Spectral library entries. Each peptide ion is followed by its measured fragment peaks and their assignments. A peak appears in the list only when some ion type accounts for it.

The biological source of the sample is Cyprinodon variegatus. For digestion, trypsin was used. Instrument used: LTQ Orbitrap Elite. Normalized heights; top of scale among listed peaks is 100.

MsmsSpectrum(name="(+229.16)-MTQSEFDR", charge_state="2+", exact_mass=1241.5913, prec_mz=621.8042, x=[101.07, 102.05, 112.09, 158.09, 175.12, 230.17, 273.12, 290.15, 299.14, 317.15, 333.22, 361.21, 420.19, 437.21, 462.26, 562.32, 590.31, 653.29, 677.35, 778.39, 781.35, 806.39, 882.39, 953.47, 1242.60], abundance=[5, 5, 11, 20, 100, 94, 19, 7, 4, 6, 18, 28, 12, 15, 14, 6, 13, 9, 28, 13, 8, 17, 14, 6, 38], annotation=["imm Q", "imm E", "imm R-NH3", "y1-NH3", "y1", "cleaved tag", "y2-NH3", "y2", "TQS-H2O internal", "TQS internal", "a1", "b1", "y3-NH3", "y3", "b2", "a3", "b3", "y5", "b4", "a5", "y6", "b5", "y7", "b6", "precursor"])
Chance of being right: 0.99

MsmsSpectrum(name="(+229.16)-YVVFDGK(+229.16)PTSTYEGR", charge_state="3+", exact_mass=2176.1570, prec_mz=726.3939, x=[112.09, 120.08, 136.08, 158.09, 175.12, 215.11, 230.17, 232.14, 365.24, 393.23, 464.31, 492.30, 524.25, 591.37, 712.32, 738.44, 853.47, 893.40, 910.42, 1239.75, 1267.74, 1586.80, 1685.86], abundance=[3, 3, 20, 6, 15, 4, 100, 23, 14, 37, 9, 30, 5, 20, 6, 5, 12, 6, 28, 9, 20, 9, 7], annotation=["imm R-NH3", "imm F", "imm Y", "y1-NH3", "y1", "y2-NH3", "cleaved tag", "y2", "a1", "b1", "a2", "b2", "y4", "b3", "y6", "b4", "b5", "y8-NH3", "y8", "a7", "b7", "y12", "y13"])
Chance of being right: 0.99

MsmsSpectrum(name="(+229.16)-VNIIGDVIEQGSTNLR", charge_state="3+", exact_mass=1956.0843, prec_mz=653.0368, x=[101.07, 175.12, 230.17, 288.20, 443.28, 503.30, 528.37, 556.37, 647.35, 669.45, 775.40, 841.50, 904.45], abundance=[6, 5, 22, 6, 30, 6, 16, 45, 24, 10, 17, 100, 27], annotation=["imm Q", "y1", "cleaved tag", "y2", "b2", "y4", "a3", "b3", "y6", "b4", "y7", "b6", "y8"])
Chance of being right: 0.99

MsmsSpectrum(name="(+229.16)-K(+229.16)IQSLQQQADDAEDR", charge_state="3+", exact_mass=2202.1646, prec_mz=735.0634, x=[101.07, 112.09, 158.09, 173.13, 175.12, 187.07, 201.12, 230.17, 257.12, 273.12, 290.15, 294.22, 316.11, 350.76, 449.30, 490.23, 587.43, 605.25, 672.52, 700.51, 720.28, 791.32, 828.57, 902.35, 915.60, 919.37, 1000.69, 1028.67, 1030.40, 1047.43, 1128.75, 1156.75, 1175.48, 1284.80, 1375.59], abundance=[17, 5, 8, 6, 69, 5, 6, 60, 7, 10, 27, 11, 5, 12, 7, 72, 17, 43, 25, 7, 15, 32, 100, 15, 97, 12, 68, 57, 12, 15, 41, 49, 21, 24, 9], annotation=["imm Q", "imm R-NH3", "y1-NH3", "SL-CO internal", "y1", "AD internal", "SL internal", "cleaved tag", "QQ internal", "y2-NH3", "y2", "b1++", "DAE internal", "b2++", "b4-H2O++", "y4", "b1", "y5", "a2", "b2", "y6", "y7", "b3", "y8-NH3", "b4", "y8", "a5", "b5", "y9-NH3", "y9", "a6", "b6", "y10", "b7", "y12"])
Chance of being right: 0.99

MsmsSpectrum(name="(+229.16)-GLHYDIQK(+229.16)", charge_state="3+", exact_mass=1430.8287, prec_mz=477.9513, x=[101.07, 110.07, 136.08, 230.17, 244.16, 251.10, 251.15, 259.20, 273.13, 279.10, 287.19, 301.13, 350.70, 372.28, 376.28, 399.21, 400.28, 416.16, 486.32, 487.31, 504.33, 509.34, 516.79, 537.34, 617.42, 700.40, 732.45, 815.42, 895.51], abundance=[2, 73, 65, 58, 2, 3, 2, 3, 1, 3, 30, 2, 4, 54, 42, 3, 100, 3, 3, 14, 33, 72, 1, 78, 12, 3, 15, 53, 3], annotation=["imm Q", "imm H", "imm Y", "cleaved tag", "y2-NH3++", "YD-CO internal", "LH internal", "a1", "HY-CO internal", "YD internal", "b1", "HY internal", "b4++", "a2", "y1", "b5-H2O++", "b2", "HYD internal", "y2-H2O", "y2-NH3", "y2", "a3", "y6++", "b3", "y3", "b4", "y4", "b5", "y5"])
Chance of being right: 0.99